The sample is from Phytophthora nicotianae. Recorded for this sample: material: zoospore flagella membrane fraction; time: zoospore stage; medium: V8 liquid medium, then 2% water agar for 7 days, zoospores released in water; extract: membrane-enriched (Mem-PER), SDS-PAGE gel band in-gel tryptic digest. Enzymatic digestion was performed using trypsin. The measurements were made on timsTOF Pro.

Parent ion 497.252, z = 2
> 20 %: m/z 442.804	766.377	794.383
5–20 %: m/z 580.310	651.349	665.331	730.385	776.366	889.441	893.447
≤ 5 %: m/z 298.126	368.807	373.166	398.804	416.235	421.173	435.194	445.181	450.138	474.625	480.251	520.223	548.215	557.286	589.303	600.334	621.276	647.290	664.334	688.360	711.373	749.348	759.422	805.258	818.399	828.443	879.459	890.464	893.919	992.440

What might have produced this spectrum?
NIDAAYQAK
How sure: secure
Other contenders: -

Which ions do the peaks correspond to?
580.310: y(5); 651.349: y(6); 766.377: y(7); 879.459: y(8); 776.366: b(7); 749.348: y(7)-NH3; 421.173: internal DAAY

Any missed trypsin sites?
The peptide contains none.

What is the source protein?
Annexin (Annexin) Family (AM587_10009656, A0A0W8CHU2), residues 217 to 225; it is shared, with other genes numbering 2.

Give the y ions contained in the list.
y5, y6, y7 and y8.